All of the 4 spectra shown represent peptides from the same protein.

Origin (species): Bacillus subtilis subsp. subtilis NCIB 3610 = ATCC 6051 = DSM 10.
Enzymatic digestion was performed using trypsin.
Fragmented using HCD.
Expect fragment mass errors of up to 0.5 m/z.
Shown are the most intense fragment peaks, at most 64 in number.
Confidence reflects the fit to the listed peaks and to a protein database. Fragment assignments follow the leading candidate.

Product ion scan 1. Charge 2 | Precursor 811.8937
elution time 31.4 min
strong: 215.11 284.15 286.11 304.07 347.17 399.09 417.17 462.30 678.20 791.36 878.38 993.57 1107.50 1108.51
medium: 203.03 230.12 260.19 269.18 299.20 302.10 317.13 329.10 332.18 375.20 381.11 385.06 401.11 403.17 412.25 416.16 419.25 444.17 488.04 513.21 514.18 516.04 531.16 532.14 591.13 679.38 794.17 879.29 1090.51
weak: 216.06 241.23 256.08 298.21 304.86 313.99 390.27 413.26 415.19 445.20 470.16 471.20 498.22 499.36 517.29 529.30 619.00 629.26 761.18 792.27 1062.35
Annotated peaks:
y2 260.19
y3 347.17
y4 462.30
y5 591.13
y6 678.20
y7 791.36
y8 878.38
y9 993.57
y10 1107.50
b2 215.11
b3 302.10
b4 417.17
y4-H2O 444.17
b3-H2O 284.15
b4-H2O 399.09
b5-H2O 498.22
y6 13C 679.38
y7 13C 792.27
y8 13C 879.29
y10 13C 1108.51
Hits:
- LTSDVNDSISEDSIK [secure, 99%]

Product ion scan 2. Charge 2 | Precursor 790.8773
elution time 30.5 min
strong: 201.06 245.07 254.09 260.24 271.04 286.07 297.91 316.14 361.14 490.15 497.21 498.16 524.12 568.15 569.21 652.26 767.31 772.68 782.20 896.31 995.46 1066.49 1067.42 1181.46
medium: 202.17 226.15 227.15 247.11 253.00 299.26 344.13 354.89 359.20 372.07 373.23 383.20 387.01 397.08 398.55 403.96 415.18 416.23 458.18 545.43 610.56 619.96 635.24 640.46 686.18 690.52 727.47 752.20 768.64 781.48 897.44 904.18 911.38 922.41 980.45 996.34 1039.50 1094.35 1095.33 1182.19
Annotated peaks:
y2 260.24
y3 361.14
y4 524.12
y5 652.26
y6 767.31
y7 896.31
y8 995.46
y9 1066.49
y10 1181.46
b3 271.04
y3-NH3 344.13
y5-NH3 635.24
b3-H2O 253.00
b3-NH3 254.09
b4-NH3 383.20
b6-H2O 568.15
b6-NH3 569.21
b9-H2O 911.38
a4 372.07
y7 13C 897.44
y8 13C 996.34
y9 13C 1067.42
Hits:
- QAAEDAVEDQYTLK [secure, 99%]

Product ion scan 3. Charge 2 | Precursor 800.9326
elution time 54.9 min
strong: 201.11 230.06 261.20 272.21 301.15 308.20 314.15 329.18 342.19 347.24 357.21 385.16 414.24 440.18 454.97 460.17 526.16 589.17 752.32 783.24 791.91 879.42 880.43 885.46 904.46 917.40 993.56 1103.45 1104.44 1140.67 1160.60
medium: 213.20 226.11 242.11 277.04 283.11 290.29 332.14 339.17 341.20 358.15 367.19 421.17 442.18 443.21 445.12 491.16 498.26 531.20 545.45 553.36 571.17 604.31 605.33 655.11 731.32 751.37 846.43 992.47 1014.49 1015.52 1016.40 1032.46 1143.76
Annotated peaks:
y5 545.45
y7 731.32
y8 846.43
y9 917.40
y10 1016.40
y11 1103.45
b2 201.11
b3 272.21
b4 385.16
b5 498.26
b4-H2O 367.19
precursor-H2O++ 791.91
y11 13C 1104.44
Hits:
- EAAIISVADSVEAAVR [secure, 99%]

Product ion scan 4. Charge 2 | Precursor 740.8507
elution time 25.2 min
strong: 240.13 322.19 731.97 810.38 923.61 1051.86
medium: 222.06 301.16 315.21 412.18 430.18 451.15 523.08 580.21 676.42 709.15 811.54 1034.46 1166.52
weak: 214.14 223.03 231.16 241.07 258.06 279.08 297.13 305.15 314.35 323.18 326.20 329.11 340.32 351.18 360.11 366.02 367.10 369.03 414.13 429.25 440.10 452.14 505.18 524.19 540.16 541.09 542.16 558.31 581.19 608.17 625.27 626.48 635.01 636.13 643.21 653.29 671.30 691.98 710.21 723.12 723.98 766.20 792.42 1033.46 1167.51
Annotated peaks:
y2 322.19
y3 451.15
y4 580.21
y5 709.15
y6 810.38
y7 923.61
y9 1166.52
y11++ 676.42
b2 258.06
b3 315.21
b4 430.18
b5 558.31
b6 671.30
y2-NH3 305.15
y6-H2O 792.42
y8-H2O 1033.46
y8-NH3 1034.46
b2-H2O 240.13
b3-H2O 297.13
b4-H2O 412.18
b5-H2O 540.16
b6-H2O 653.29
precursor-H2O++ 731.97
y3 13C 452.14
y4 13C 581.19
y5 13C 710.21
y6 13C 811.54
y9 13C 1167.51
Hits:
- EKGDQITEEEFR [secure, 99%]

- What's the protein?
  Cyclic-di-AMP phosphodiesterase PgpH (pgpH, P46344).

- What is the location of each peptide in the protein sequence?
  QAAEDAVEDQYTLK (78-91), LTSDVNDSISEDSIK (136-150), EKGDQITEEEFR (609-620), EAAIISVADSVEAAVR (630-645).

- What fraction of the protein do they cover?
  8% (57 of 711 residues).